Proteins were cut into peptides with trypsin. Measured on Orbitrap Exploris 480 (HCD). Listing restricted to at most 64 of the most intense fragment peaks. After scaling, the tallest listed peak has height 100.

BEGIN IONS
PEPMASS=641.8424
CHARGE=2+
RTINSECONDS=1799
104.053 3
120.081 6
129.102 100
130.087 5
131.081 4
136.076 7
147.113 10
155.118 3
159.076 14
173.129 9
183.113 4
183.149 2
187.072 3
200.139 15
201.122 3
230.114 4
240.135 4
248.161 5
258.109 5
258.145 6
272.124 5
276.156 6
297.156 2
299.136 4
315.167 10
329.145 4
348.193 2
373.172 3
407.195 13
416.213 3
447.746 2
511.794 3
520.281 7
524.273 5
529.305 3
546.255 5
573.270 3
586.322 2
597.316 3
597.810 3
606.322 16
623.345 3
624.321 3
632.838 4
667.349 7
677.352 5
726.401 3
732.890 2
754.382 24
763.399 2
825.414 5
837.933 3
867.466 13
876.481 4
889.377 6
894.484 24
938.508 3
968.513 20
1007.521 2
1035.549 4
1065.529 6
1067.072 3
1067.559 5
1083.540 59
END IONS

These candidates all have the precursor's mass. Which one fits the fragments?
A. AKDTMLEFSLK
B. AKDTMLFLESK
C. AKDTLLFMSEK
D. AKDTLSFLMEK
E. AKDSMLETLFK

The answer is D, AKDTLSFLMEK.

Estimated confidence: near certain
Marked peaks:
immonium M	104.053
immonium F	120.081
y1-H2O	129.102
y1-NH3	130.087
y1	147.113
int. LS-CO	173.129
b2-NH3	183.113
b2	200.139
int. LS	201.122
y2-H2O	258.145
y2	276.156
b3-H2O	297.156
b3	315.167
int. LSF	348.193
y3	407.195
b4	416.213
y4	520.281
y10-H2O²⁺	597.316
y10-NH3²⁺	597.810
y10²⁺	606.322
p-H2O²⁺	632.838
y5	667.349
y6	754.382
b7	763.399
y7	867.466
b8	876.481
y8	968.513
b9	1007.521
y9-H2O	1065.529
y9	1083.540